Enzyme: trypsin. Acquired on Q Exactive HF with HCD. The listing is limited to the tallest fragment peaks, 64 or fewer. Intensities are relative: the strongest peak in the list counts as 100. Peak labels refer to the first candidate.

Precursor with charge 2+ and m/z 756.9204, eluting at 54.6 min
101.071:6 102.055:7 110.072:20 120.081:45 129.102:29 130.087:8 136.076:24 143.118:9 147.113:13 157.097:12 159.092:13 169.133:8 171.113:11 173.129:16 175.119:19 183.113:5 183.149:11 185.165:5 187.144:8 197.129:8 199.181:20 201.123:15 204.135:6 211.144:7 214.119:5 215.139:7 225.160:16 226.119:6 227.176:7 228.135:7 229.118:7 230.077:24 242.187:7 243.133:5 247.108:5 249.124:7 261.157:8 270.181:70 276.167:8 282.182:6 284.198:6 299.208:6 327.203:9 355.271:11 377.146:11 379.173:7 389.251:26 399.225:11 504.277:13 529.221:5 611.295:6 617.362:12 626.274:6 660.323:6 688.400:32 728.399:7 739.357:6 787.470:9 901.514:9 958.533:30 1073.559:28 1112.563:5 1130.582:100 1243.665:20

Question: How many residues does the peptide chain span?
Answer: It has 15 residues.

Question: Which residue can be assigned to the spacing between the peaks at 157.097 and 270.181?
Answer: The gap amounts to 113.084; the matching residue is leucine or isoleucine (L/I) at residue mass 113.084.

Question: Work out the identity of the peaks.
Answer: {"175.119": "y1 +R", "276.167": "y2 +T", "389.251": "y3 +I", "504.277": "y4 +D", "617.362": "y5 +L", "688.400": "y6 +A", "787.470": "y7 +V", "901.514": "y8 +N", "958.533": "y9 +G", "1073.559": "y10 +N[Deamidated]", "1130.582": "y11 +G", "1243.665": "y12 +I", "157.097": "b2 +VG", "270.181": "b3 +I", "1112.563": "y11-H2O", "129.102": "a2", "242.187": "a3", "143.118": "int GI-CO", "171.113": "int GI", "187.144": "int IT-CO", "197.129": "int IT-H2O", "199.181": "int II-CO", "201.123": "int LD-CO", "214.119": "int NV", "215.139": "int IT", "227.176": "int II", "229.118": "int LD", "230.077": "int GN[Deamidated]G", "284.198": "int GII", "399.225": "int IIGN[Deamidated]"}

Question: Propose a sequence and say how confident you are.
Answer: VGIIGN[Deamidated]GNVALDITR (confidence 0.99)

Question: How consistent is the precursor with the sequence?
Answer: Error -3.0 ppm vs. calculated m/z 756.9227.